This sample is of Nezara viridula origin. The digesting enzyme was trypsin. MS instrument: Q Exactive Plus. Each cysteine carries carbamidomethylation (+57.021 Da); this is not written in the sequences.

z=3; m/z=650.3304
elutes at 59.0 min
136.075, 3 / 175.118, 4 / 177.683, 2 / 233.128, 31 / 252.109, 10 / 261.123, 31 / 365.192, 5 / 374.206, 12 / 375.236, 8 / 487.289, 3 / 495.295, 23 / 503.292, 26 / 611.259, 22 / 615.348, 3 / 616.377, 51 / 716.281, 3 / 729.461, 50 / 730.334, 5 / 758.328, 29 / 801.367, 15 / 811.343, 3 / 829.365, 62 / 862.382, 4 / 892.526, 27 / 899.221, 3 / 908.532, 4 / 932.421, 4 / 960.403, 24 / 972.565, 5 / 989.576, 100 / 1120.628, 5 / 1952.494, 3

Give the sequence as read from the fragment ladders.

A neutral mass of 1947.969 Da follows from the precursor at m/z 650.3304 with charge 3+.

The y-ion series, read from the C-terminus, with a start of 19.018 (water plus a proton):
y1 175.118: +156.100 = R
y3 375.236: +200.118 = a mass that would fit L/I + S, or T + V
y4 503.292: +128.056 = Q
y5 616.377: +113.085 = L/I
y6 729.461: +113.084 = L/I
y7 892.526: +163.065 = Y
y8 989.576: +97.050 = P
Step from the final y ion to the whole peptide (MH+): 959.40 = a stretch of undetermined residues

b-ion series, N-terminus onward, starting at 1.007 (a proton):
b2 252.109: +251.102 = a mass that would fit H + N
b3 365.192: +113.083 = L/I
b5 611.259: +246.067 = a mass that would fit D + M
b6 758.328: +147.069 = F
b7 829.365: +71.037 = A
b8 960.403: +131.038 = M

The steps fix [251.102]L[246.067]FAMPYLLQ[200.118]R, where a mass stands for residues that they leave open. Read L as L or I.

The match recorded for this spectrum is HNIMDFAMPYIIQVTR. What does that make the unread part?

The gap of 251.102 is HN, calculated 251.102.
The gap of 246.067 is MD, calculated 246.067.
The gap of 200.118 is VT, calculated 200.116.
Its calculated mass is 1947.970 Da, and the precursor gives 1947.969.

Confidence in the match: firm, 99%
Identified fragments:
y(8) 989.576
b(7) 829.365
y(5) 616.377
y(6) 729.461
int PY-CO 233.128
int PY 261.123
b(6) 758.328
y(7) 892.526
y(4) 503.292
b(8) 960.403
y(8)^2 495.295
b(5) 611.259
a(7) 801.367
int PYI 374.206
b(2) 252.109
y(3) 375.236
b(3) 365.192
a(6) 730.334
y(1) 175.118
int PYIIQ 615.348
int PYII 487.289
immonium Y 136.075